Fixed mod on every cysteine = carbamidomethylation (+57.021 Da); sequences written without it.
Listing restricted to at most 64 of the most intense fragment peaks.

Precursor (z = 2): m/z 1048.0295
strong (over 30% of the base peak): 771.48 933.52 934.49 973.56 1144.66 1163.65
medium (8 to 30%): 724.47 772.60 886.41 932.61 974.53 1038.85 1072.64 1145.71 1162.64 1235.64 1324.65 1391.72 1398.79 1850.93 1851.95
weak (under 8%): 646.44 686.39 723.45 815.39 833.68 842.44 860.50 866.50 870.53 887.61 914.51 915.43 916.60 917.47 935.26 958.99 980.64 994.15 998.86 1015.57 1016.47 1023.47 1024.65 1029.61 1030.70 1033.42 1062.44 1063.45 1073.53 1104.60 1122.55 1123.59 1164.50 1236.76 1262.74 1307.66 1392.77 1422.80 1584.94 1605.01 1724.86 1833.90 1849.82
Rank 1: YTGGILVEVTEPPAGGM(+15.99)PYK (strong, 90%)
Molecular formula: C95H147N21O30S; Calculated mass: 2094.0343 Da; Precursor mass error: +4.8 ppm; Cleavages seen: 4 of 19; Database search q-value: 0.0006; Source protein: Methylmalonyl-CoA epimerase (H641_01898, U1FEA6); Measured neutral mass: 2094.044 Da
Peaks accounted for: b7-H2O (686.39), b9-H2O (914.51), b9 (932.61), y9 (933.52), y9 M+1 (934.49), b10-H2O (1015.57), b10-H2O M+1 (1016.47), prec-H2O++ (1038.85), b11-H2O (1144.66), b11-H2O M+1 (1145.71), b11 (1162.64), y11 (1163.65), y11 M+1 (1164.50), y12 (1262.74), y13 (1391.72), y13 M+1 (1392.77)

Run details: Origin (species): Cutibacterium granulosum DSM 20700. The proteins were cleaved with trypsin. The spectra come from Orbitrap Fusion Lumos, and fragmentation was by CID. Expect fragment mass errors of up to 0.5 m/z.